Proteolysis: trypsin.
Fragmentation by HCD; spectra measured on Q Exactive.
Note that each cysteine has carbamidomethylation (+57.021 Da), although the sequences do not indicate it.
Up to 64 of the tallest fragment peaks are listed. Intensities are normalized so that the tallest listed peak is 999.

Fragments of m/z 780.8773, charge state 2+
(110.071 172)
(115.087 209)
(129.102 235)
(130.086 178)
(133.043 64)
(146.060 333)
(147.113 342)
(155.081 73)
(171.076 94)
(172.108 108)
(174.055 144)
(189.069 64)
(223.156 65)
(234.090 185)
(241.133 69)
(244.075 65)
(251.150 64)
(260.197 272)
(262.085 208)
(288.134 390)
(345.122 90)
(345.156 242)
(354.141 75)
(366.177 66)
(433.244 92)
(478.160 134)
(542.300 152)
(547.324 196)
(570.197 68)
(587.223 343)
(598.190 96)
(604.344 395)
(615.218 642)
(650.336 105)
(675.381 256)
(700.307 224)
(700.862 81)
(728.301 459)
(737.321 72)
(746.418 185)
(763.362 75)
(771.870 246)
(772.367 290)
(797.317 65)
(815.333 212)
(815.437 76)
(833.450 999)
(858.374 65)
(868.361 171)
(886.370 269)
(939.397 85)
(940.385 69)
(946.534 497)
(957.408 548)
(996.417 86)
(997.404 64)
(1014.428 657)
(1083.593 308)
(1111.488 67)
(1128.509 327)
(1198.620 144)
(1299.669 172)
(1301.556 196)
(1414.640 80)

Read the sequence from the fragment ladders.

The precursor appears at m/z 780.8773 with charge 2+; its neutral mass is 1559.740 Da.

y series from the C-terminal end, starting value H2O + H+ (19.018):
y1 147.113: +128.095 = K
y2 260.197: +113.084 = L/I
y4 547.324: +287.127 = a mass that would fit M + R, or T + W
y5 604.344: +57.020 = G
y6 675.381: +71.037 = A
y7 746.418: +71.037 = A
y8 833.450: +87.032 = S
y9 946.534: +113.084 = L/I
y10 1083.593: +137.059 = H
y11 1198.620: +115.027 = D
y12 1299.669: +101.049 = T
Between the last y ion and the whole peptide (MH+): 261.08 = a mass that would fit C(+57.02) + T, or M(+15.99) + N

b ions, from the N-terminus, starting at a proton (1.007):
b2 262.085: +261.078 = a mass that would fit C(+57.02) + T, or M(+15.99) + N
b4 478.160: +216.075 = a mass that would fit D + T, or E + S
b5 615.218: +137.058 = H
b6 728.301: +113.083 = L/I
b7 815.333: +87.032 = S
b8 886.370: +71.037 = A
b9 957.408: +71.038 = A
b10 1014.428: +57.020 = G
b11 1111.488: +97.060 = P
b12 1301.556: +190.068 = W(+3.99)
b13 1414.640: +113.084 = L/I
(MH+ - H2O) less the final b ion: 128.10 = K

From these steps alone: [gap 261.078]TDHLSAAGPW[Trp->Kynurenin]LK. Any L could be I.

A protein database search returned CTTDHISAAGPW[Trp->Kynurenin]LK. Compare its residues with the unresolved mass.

Gap 261.078 -> C[Carbamidomethyl]T (261.078)
The whole peptide comes to 1559.740 Da, against 1559.740 measured.

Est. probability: 0.90
Peak identities:
| m/z | ion |
|---|---|
| 110.071 | imm. H |
| 129.102 | y1-H2O |
| 130.086 | y1-NH3 |
| 133.043 | a1 |
| 147.113 | y1 |
| 155.081 | internal GP |
| 223.156 | internal HI-CO |
| 234.090 | a2 |
| 244.075 | b2-H2O |
| 251.150 | internal HI |
| 260.197 | y2 |
| 262.085 | b2 |
| 288.134 | internal PW[Trp->Kynurenin] |
| 345.122 | b3-H2O |
| 345.156 | internal GPW[Trp->Kynurenin] |
| 354.141 | internal TDH |
| 366.177 | internal DHI |
| 433.244 | y3-NH3 |
| 478.160 | b4 |
| 542.300 | y10++ |
| 547.324 | y4 |
| 587.223 | a5 |
| 604.344 | y5 |
| 615.218 | b5 |
| 650.336 | y12++ |
| 675.381 | y6 |
| 700.307 | a6 |
| 700.862 | y13++ |
| 728.301 | b6 |
| 746.418 | y7 |
| 771.870 | p-H2O++ |
| 772.367 | p-NH3++ |
| 797.317 | b7-H2O |
| 815.333 | b7 |
| 815.437 | y8-H2O |
| 833.450 | y8 |
| 858.374 | a8 |
| 868.361 | b8-H2O |
| 886.370 | b8 |
| 939.397 | b9-H2O |
| 946.534 | y9 |
| 957.408 | b9 |
| 996.417 | b10-H2O |
| 1014.428 | b10 |
| 1083.593 | y10 |
| 1111.488 | b11 |
| 1198.620 | y11 |
| 1299.669 | y12 |
| 1301.556 | b12 |
| 1414.640 | b13 |